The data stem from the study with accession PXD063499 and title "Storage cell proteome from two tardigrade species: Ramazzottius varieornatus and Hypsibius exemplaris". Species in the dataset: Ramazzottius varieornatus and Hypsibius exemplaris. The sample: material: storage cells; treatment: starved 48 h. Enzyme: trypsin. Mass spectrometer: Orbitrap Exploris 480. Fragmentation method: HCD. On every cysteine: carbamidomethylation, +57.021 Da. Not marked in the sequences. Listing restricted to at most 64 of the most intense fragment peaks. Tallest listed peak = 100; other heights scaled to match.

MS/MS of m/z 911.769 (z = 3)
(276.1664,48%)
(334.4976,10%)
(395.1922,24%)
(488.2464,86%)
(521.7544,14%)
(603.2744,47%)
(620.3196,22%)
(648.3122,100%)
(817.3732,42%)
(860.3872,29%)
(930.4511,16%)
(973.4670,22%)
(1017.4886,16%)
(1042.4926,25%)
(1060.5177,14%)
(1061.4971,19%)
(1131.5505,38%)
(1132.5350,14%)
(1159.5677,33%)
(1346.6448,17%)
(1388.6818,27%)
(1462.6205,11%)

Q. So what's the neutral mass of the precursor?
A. A neutral mass of 2732.285 Da follows from (m/z − 1.00728) × 3.

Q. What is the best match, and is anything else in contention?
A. RDNYVPDISVLDSQNSIDVDPDTR
Certainty: 0.99

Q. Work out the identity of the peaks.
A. y2+ = 276.17 | y4+ = 488.25 | b9-H2O++ = 521.75 | y5+ = 603.27 | a5+ = 620.32 | b5+ = 648.31 | y7+ = 817.37 | b7+ = 860.39 | y8+ = 930.45 | b8+ = 973.47 | y9+ = 1017.49 | b9-H2O+ = 1042.49 | b9+ = 1060.52 | b10+ = 1159.57 | y12+ = 1346.64

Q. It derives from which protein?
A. Small ribosomal subunit protein eS17 (RvY_01278-1, A0A1D1UFQ8, Ramazzottius varieornatus), residues 81 to 104.